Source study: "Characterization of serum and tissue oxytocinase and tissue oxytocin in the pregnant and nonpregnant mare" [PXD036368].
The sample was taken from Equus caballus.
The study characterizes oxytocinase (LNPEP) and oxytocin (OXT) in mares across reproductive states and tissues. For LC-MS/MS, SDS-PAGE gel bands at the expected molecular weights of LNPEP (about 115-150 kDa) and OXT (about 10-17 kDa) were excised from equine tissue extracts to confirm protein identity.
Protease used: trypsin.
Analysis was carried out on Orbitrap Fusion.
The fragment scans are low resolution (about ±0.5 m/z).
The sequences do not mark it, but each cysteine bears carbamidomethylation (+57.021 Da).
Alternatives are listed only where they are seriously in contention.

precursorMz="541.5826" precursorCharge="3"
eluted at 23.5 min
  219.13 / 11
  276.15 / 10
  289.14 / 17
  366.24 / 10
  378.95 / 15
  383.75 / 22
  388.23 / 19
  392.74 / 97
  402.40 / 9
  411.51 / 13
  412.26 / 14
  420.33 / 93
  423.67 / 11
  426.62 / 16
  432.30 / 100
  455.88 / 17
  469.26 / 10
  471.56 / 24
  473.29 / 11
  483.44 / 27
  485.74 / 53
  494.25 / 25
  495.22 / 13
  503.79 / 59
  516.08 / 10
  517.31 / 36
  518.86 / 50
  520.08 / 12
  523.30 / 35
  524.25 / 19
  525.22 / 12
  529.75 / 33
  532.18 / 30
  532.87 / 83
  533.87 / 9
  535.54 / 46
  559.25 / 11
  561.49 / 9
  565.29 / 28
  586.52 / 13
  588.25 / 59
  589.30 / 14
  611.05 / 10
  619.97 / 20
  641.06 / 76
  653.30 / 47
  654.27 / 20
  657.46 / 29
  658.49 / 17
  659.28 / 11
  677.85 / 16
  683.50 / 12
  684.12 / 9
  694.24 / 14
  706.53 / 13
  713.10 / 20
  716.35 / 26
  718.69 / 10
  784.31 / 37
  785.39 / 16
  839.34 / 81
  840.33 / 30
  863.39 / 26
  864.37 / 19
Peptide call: ADKDEPGAWEETFK (90%)
Modifications: none
Formula: C72H103N17O26
Calculated monoisotopic mass: 1621.7260 Da
Explained intensity: 36%
Observed mass: 1621.726 Da
Assignments:
392.74	b8^2
420.33	y6^2
532.87	y9^2
839.34	y6
485.74	b9^2
653.30	y5
535.54	prec-H2O^3
784.31	b8
840.33	y6 iso1
654.27	y5 iso1
455.88	y7^2
785.39	b8 iso1
559.25	b5
276.15	y2-H2O